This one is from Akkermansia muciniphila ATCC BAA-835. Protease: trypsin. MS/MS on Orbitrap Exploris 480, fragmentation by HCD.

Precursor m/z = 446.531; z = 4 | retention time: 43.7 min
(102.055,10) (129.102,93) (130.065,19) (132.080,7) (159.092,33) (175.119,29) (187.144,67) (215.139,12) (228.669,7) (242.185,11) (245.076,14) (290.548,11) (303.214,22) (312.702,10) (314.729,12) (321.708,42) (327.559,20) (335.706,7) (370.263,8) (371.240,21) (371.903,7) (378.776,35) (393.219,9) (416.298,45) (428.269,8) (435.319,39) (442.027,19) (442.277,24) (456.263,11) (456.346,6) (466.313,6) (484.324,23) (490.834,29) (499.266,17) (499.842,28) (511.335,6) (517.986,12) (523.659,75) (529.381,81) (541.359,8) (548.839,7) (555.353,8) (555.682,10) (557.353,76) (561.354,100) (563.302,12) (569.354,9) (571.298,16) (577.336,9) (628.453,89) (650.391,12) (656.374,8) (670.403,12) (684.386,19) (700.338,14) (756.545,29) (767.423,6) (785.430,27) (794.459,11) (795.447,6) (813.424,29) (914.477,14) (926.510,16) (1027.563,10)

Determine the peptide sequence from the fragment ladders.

The precursor at m/z 446.531 with charge 4+ has a neutral mass of 1782.095 Da.

y series from the C-terminal end, starting value H2O + H+ (19.018):
y1 175.119: +156.101 = R
y2 303.214: +128.095 = K
y3 416.298: +113.084 = L/I
y4 529.381: +113.083 = L/I
y5 628.453: +99.072 = V
y6 756.545: +128.092 = K
End of the y ladder to MH+: 1026.56 = an unassigned stretch

b series, N-terminal end first, starting from the mass of a proton (1.007):
b2 215.139: +214.132 = possibly L/I + T (order not shown)
b3 371.240: +156.101 = R
b4 484.324: +113.084 = L/I
b5 670.403: +186.079 = W
b6 785.430: +115.027 = D
b7 914.477: +129.047 = E
b8 1027.563: +113.086 = L/I

These singly charged ions give only part of the sequence: <gap 214.132>RLWDELKVLLKR. L = Leu or Ile.

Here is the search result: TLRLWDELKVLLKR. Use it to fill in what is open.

- TL: calculated 214.132, observed 214.132
The peptide's calculated mass is 1782.088 Da.

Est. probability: 99%
Explained peaks: y13^3+ at 561.354; y5 at 628.453; y4 at 529.381; y9^2+ at 557.353; y12^3+ at 523.659; a2 at 187.144; y3 at 416.298; y7^2+ at 435.319; y6^2+ at 378.776; immonium W at 159.092; y1 at 175.119; y8-18^2+ at 490.834; y6 at 756.545; y8^2+ at 499.842; b6 at 785.430; p-17^4+ at 442.277; b4 at 484.324; y2 at 303.214; b3 at 371.240; p-18^4+ at 442.027; int(RLWD) at 571.298; b7 at 914.477; int(DE) at 245.076; b2 at 215.139; y5^2+ at 314.729; y10^2+ at 650.391; b5 at 670.403; int(LK) at 242.185; y7^3+ at 290.548; b8 at 1027.563; immonium E at 102.055; b6^2+ at 393.219; int(LRLW) at 569.354; y6-17^2+ at 370.263; y9-17^2+ at 548.839; b5^2+ at 335.706; y9^3+ at 371.903; b4-18 at 466.313; b6-18 at 767.423